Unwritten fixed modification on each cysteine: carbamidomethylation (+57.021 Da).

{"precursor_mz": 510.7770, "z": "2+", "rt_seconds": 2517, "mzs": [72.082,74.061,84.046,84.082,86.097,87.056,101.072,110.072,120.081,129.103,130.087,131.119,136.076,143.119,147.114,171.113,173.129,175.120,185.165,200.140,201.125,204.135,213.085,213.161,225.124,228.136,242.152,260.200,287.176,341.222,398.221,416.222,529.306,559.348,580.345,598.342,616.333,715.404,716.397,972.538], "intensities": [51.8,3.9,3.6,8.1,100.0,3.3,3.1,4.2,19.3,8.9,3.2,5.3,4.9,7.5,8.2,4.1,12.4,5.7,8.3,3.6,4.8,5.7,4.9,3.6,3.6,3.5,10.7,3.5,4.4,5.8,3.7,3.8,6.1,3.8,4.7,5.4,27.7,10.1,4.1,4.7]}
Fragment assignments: none
Proposed peptide: unassigned
Measured neutral mass: 1019.539 Da

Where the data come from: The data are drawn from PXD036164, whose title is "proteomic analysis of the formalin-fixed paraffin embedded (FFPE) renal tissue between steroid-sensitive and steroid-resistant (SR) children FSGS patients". Species of origin: Homo sapiens. Sample details: material: kidney biopsy, formalin-fixed paraffin-embedded; clinical group: focal segmental glomerulosclerosis (children). Enzyme: trypsin. The fragmentation method was HCD, and the measurements were made on Q Exactive HF.